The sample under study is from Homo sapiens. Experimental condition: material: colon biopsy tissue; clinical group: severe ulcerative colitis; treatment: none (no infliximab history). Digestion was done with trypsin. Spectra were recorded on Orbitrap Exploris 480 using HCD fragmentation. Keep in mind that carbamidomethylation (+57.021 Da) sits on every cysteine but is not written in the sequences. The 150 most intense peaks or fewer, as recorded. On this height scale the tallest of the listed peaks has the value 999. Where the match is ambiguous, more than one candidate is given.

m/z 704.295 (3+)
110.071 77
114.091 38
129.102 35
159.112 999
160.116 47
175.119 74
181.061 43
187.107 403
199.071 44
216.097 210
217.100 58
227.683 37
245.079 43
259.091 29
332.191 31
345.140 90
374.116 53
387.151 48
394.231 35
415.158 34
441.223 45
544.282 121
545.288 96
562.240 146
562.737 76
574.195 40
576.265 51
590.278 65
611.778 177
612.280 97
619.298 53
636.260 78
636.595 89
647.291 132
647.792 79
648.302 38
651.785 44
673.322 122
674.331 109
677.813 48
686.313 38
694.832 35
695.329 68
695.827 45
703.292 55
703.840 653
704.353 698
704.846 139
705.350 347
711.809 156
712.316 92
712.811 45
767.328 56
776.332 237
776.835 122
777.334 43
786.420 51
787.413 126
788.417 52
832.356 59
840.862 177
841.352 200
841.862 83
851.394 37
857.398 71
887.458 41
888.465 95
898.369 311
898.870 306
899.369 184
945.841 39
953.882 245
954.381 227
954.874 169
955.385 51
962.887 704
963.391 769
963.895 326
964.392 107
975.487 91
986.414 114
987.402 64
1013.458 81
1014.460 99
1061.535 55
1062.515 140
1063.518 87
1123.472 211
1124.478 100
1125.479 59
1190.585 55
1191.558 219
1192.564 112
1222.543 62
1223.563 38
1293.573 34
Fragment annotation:
175.12  y1
441.22  y3
986.41  y7
1123.47  y8
562.24  y8^2
1222.54  y9
611.78  y9^2
1293.57  y10
647.29  y10^2
711.81  y11^2
776.33  y12^2
840.86  y13^2
898.37  y14^2
962.89  y15^2
187.11  b2
767.33  y12-H2O^2
832.36  y13-NH3^2
953.88  y15-H2O^2
159.11  a2
259.09  EE internal
110.07  immonium H
160.12  a2 isotope
562.74  y8^2 isotope
612.28  y9^2 isotope
647.79  y10^2 isotope
712.32  y11^2 isotope
712.81  y11^2 2nd isotope
776.84  y12^2 isotope
777.33  y12^2 2nd isotope
898.87  y14^2 isotope
899.37  y14^2 2nd isotope
954.38  y15-H2O^2 isotope
963.39  y15^2 isotope
963.90  y15^2 2nd isotope
964.39  y15^2 3rd isotope
1124.48  y8 isotope
1125.48  y8 2nd isotope
Matches:
#1 SVEDEEEAVHEQCQHER [0.99]
Modified residues: only the fixed ones | Chemical formula: C83H127N27O36S | Backbone bonds with an ion: 11 of 16 | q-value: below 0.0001 | From protein: Lymphocyte-specific protein 1 (LSP1, P33241) | Protein positions: 24-40 | Taxon: Homo sapiens | Cleavage: one end was not made by the enzyme | Residues whose order the peaks leave open: S1-V2, E11-Q14, H15-E16